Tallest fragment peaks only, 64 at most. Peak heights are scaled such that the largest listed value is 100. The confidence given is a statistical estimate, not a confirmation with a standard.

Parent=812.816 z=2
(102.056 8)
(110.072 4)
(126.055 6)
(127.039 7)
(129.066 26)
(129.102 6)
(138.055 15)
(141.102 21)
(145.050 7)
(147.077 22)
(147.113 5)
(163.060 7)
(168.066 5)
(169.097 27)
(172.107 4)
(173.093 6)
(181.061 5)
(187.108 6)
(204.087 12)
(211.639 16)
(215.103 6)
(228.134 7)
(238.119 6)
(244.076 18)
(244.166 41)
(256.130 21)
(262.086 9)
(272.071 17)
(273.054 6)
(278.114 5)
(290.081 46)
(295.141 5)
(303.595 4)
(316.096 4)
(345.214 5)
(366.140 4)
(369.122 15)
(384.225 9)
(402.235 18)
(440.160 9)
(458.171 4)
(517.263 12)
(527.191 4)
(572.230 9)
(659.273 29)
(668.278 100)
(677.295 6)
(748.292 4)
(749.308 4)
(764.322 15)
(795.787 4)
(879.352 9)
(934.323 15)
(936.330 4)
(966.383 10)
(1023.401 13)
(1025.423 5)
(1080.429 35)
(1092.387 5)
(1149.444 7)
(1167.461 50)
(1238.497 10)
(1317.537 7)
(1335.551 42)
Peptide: C(cam)EQGTYGNDC(cam)HQR
Confidence: weak, 60%
Alternatives: n/a
Precursor neutral mass: 1623.617 Da
Interpreted peaks: {"y(11)++": 668.278, "b(2)+": 290.081, "y(11)+": 1335.551, "y(11)-H2O++": 659.273, "b(2)-H2O+": 272.071, "a(2)+": 262.086, "imm. E": 102.056, "y(11)-H2O+": 1317.537, "imm. H": 110.072}

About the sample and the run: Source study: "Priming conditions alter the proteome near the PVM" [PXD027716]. The sample derives from Mus musculus. The sample: strain: T. gondii ME49 expressing GFP and luciferase; material: bone marrow-derived dendritic cells; treatment: Toxoplasma gondii infection; time: 2 h post-infection. Proteins were digested with trypsin. Mass spectrometer: Q Exactive HF. Fragmentation method: HCD.